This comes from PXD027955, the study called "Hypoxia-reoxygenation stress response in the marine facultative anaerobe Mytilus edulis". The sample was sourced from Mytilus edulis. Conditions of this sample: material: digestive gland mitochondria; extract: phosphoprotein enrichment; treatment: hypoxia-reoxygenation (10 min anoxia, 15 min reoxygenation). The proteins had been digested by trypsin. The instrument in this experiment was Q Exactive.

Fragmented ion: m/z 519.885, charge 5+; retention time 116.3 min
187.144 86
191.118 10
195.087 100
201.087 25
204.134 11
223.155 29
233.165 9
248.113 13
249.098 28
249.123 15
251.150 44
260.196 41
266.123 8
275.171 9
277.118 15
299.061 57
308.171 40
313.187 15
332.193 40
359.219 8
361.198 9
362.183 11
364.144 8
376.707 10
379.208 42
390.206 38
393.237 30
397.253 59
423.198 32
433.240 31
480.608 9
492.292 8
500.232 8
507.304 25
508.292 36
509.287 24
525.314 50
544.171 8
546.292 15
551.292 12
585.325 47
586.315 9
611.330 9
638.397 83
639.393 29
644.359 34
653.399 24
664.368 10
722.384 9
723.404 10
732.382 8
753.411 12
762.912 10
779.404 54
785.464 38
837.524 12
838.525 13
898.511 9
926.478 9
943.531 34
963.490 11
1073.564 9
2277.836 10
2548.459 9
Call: GHLDKLDPSKITAFESAFLQHIK
Match probability: 99%
Next best: n/a
Modifications: none; Chemical formula: C119H187N31O34; Explained intensity: 59%
Fragment annotation:
187.144 86 none
191.118 10 none
195.087 100 b2
201.087 25 none
204.134 11 none
223.155 29 internal HL-CO
233.165 9 none
248.113 13 none
249.098 28 none
249.123 15 internal FE-CO
251.150 44 internal HL
260.196 41 y2
266.123 8 internal QH
275.171 9 none
277.118 15 internal FE
299.061 57 none
308.171 40 b3
313.187 15 internal PSK
332.193 40 none
359.219 8 none
361.198 9 none
362.183 11 none
364.144 8 none
376.707 10 none
379.208 42 internal LQH
390.206 38 b7++
393.237 30 y6++
397.253 59 y3
423.198 32 b4
433.240 31 none
480.608 9 none
492.292 8 internal LQHI
500.232 8 none
507.304 25 y4-H2O
508.292 36 y4-NH3
509.287 24 none
525.314 50 y4
544.171 8 none
546.292 15 b10++
551.292 12 b5
585.325 47 none
586.315 9 none
611.330 9 none
638.397 83 y5
639.393 29 none
644.359 34 b12-H2O++
653.399 24 none
664.368 10 none
722.384 9 none
723.404 10 none
732.382 8 none
753.411 12 b14-H2O++
762.912 10 none
779.404 54 b7
785.464 38 y6
837.524 12 none
838.525 13 none
898.511 9 none
926.478 9 none
943.531 34 y8
963.490 11 b9
1073.564 9 b10-H2O
2277.836 10 none
2548.459 9 none